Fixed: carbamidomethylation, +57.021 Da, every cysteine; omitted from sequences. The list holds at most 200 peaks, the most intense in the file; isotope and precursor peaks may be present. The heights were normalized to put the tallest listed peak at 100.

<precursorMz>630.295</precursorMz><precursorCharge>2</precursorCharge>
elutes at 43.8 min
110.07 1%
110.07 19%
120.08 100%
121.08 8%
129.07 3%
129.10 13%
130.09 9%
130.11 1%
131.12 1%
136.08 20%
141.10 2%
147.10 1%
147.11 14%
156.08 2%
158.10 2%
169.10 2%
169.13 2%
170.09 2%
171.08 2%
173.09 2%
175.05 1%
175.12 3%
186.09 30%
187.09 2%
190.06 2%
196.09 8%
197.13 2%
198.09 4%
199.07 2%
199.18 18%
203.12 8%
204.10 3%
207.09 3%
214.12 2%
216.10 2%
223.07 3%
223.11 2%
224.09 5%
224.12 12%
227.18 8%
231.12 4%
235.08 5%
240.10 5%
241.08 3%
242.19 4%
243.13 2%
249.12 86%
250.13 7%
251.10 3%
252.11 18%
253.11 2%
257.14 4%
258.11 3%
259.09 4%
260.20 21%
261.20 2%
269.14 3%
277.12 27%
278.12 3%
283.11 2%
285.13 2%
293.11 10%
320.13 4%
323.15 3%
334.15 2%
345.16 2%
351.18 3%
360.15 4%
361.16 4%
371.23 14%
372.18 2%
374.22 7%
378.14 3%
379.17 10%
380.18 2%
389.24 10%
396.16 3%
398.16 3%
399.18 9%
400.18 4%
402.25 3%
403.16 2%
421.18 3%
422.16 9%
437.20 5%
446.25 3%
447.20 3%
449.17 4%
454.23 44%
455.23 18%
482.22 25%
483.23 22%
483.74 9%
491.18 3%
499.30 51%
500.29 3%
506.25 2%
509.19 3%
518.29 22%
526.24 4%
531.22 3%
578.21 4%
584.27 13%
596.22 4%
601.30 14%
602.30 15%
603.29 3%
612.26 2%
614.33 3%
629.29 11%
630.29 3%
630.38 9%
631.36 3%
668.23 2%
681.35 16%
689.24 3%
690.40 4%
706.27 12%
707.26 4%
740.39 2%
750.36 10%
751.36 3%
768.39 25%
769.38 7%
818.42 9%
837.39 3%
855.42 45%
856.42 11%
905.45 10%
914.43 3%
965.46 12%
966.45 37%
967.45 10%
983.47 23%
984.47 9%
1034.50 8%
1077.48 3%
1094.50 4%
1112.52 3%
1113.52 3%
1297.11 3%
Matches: {"FEQSSYEELK": "99%"}
Explained intensity: 52%
Backbone bonds with an ion: 9 of 9
Assigned peaks: 120.08: F immonium; 249.12: a2; 855.42: y7; 966.45: y8-17; 277.12: b2; 768.39: y6; 983.47: y8; 483.23: y8-18^2; 518.29: y4; 260.20: y2; 136.08: Y immonium; 681.35: y5; 147.11: y1; 371.23: y3-18; 129.10: y1-18; 965.46: y8-18; 856.42: y7 isotope; 967.45: y8-17 isotope; 293.11: YE internal; 389.24: y3; 483.74: y8-18^2 isotope; 984.47: y8 isotope; 130.09: y1-17; 422.16: YEE internal; 121.08: F immonium isotope; 250.13: a2 isotope; 240.10: EQ-18 internal; 259.09: EE internal; 242.19: y2-18; 1094.50: y9-18; 198.09: QS-18 internal; 1113.52: y9 isotope; 1112.52: y9; 509.19: SYEE internal; 278.12: b2 isotope; 241.08: EE-18 internal; 251.10: SY internal; 258.11: EQ internal; 243.13: EL internal; 261.20: y2 isotope; 223.11: SY-28 internal; 216.10: QS internal; 372.18: EEL internal; 130.11: y1-18 isotope

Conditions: Sample from Homo sapiens. Fragmentation technique: HCD.